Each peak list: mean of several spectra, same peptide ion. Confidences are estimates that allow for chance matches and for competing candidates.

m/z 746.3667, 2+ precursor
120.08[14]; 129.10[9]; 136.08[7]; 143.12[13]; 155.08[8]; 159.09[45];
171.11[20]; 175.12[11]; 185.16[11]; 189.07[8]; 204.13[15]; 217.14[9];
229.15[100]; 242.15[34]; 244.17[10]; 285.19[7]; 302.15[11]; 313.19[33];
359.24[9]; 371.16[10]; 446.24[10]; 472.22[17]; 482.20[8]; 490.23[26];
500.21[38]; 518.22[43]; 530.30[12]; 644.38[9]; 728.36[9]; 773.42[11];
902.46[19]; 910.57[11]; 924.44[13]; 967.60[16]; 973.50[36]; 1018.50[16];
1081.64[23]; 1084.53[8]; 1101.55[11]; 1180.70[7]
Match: FGWQAEEAVDIAR (confidence 90%)
Modified residues: none
Molecular formula: C67H98N18O21
Matched intensity: 24%
Cleavages seen: 7 of 12
Marked peaks: 175.12 -> y1; 359.24 -> y3; 644.38 -> y6; 773.42 -> y7; 902.46 -> y8; 973.50 -> y9; 1101.55 -> y10; 1084.53 -> y10-NH3; 120.08 -> Imm-F; 159.09 -> Imm-W

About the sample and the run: Sample organism: Escherichia coli. Fragmentation: HCD.